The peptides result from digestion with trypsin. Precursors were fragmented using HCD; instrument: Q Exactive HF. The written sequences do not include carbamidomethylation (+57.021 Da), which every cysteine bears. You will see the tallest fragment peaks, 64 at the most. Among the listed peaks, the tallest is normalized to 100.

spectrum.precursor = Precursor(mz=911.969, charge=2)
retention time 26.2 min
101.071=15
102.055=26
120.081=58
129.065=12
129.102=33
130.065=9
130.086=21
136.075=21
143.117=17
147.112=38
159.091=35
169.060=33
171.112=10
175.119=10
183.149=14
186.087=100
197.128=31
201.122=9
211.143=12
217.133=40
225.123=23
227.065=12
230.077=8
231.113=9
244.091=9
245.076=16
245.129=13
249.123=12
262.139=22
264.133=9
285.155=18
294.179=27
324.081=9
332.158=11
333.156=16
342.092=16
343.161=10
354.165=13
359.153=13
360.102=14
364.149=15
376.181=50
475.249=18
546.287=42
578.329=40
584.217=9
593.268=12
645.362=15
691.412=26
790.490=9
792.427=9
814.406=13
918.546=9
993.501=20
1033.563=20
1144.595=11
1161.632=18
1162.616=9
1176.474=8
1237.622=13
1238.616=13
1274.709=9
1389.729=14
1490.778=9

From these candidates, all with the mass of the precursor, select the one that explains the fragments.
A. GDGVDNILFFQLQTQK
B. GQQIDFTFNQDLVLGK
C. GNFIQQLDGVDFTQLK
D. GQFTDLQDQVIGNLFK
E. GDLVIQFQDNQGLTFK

Candidate D: GQFTDLQDQVIGNLFK.

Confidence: confident
Ions assigned: immonium Q (101.071), immonium F (120.081), y1-H2O (129.102), y1-NH3 (130.086), y1 (147.112), b2-NH3 (169.060), b2 (186.087), IGN internal (285.155), y2 (294.179), b3 (333.156), DQV internal (343.161), FTD internal (364.149), y5 (578.329), y6 (691.412), y7 (790.490), y8 (918.546), y9 (1033.563), y10-NH3 (1144.595), y10 (1161.632), y11 (1274.709), y12 (1389.729), y13 (1490.778)